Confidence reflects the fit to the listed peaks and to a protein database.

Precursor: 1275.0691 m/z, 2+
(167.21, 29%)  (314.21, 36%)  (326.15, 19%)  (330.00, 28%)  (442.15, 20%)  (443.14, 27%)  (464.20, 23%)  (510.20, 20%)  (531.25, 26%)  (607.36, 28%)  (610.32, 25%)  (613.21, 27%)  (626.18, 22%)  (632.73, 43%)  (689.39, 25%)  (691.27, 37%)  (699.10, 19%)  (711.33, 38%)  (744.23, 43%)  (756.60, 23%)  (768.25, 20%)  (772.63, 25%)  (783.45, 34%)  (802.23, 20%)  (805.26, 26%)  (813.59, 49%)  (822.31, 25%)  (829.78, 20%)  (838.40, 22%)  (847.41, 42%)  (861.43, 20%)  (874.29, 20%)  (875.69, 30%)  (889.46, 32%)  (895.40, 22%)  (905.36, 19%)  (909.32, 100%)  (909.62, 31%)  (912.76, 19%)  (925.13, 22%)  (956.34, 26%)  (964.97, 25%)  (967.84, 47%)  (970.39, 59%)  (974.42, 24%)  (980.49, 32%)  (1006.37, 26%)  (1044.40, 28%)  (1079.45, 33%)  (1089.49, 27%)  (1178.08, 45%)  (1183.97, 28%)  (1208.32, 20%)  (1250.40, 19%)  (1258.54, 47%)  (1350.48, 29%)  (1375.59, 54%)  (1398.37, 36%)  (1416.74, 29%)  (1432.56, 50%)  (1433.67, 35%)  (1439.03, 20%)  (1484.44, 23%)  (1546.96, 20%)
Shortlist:
* IEAAGGSC[Carbamidomethyl]EEIGPAQAVSNEDSTKE - 0.90
Modifications: carbamidomethylation on C8
Precursor error: +0.1 ppm
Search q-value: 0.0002
Source protein: Large ribosomal subunit protein uL15 (rplO, Q110C4)
Position in protein: 137-161
Stretches of unproven order: I1-A3, A4-G5, G6-I11, P13-Q15, A16-V17, N19-D21, S22-E25
Explained peaks:
314.21  b3
442.15  b5
464.20  y4
805.26  y7-NH3
822.31  y7
847.41  a9
909.32  y8
1079.45  y10
1089.49  a11
1375.59  y13
1432.56  y14
1433.67  y14+i

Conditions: The specimen is from Trichodesmium erythraeum IMS101. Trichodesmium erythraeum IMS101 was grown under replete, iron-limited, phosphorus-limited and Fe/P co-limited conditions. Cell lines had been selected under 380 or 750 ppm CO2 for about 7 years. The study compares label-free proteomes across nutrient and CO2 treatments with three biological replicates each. Experimental condition: strain: IMS101. Enzymatic digestion was performed using trypsin. Instrument = Orbitrap Fusion. Fragments were measured at unit resolution, so match them within 0.5 m/z.